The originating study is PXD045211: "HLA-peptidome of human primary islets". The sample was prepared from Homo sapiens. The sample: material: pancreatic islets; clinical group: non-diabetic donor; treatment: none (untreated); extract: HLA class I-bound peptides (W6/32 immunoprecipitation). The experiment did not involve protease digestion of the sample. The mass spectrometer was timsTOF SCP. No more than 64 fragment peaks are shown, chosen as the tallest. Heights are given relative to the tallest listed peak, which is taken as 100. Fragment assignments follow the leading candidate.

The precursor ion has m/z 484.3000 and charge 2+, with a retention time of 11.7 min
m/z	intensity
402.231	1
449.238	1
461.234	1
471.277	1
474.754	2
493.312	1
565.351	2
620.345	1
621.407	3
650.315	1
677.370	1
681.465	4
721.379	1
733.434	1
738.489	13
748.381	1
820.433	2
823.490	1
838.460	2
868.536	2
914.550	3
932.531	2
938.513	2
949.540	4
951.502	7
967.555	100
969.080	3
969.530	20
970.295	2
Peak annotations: 681.465 is y6+ | 738.489 is y7+
Top hit: TQGPPLKKV, probability 85%
Chemical formula: C44H78N12O12
Theoretical neutral mass: 966.5862 Da
Cleavages seen: 2 of 8
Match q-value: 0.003
Protein: Cyclin-dependent kinase 8 (CDK8, P49336)
Species: Homo sapiens
Measured neutral mass: 966.585 Da